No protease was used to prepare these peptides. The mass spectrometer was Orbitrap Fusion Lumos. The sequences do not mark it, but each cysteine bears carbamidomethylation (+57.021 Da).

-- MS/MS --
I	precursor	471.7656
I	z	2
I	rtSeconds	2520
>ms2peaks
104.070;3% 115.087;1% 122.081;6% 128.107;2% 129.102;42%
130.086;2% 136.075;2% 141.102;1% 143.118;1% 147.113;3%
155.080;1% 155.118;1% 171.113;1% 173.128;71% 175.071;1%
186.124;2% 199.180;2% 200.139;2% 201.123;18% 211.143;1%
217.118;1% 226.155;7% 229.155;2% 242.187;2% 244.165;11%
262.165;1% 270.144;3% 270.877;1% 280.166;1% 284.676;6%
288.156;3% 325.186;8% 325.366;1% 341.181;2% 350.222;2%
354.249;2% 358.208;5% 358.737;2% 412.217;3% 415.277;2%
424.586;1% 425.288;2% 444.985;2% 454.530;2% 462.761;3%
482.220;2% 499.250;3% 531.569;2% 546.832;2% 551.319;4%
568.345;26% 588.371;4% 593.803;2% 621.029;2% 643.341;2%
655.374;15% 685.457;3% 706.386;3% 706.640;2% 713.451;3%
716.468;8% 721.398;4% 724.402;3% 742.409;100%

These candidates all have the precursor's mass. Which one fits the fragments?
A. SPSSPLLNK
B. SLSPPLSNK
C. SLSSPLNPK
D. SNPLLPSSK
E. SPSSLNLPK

The answer is C.

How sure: 0.99
Peak annotations:
mz,ion
129.102,y1-H2O
130.086,y1-NH3
147.113,y1
173.128,a2
175.071,internal-SS
201.123,b2
211.143,internal-PL
226.155,y2-H2O
244.165,y2
270.144,b3-H2O
284.676,y5²⁺
288.156,b3
325.186,internal-PLN
341.181,y3-NH3
358.208,y3
412.217,internal-SPLN
462.761,parent-H2O²⁺
551.319,y5-NH3
568.345,y5
655.374,y6
724.402,y7-H2O
742.409,y7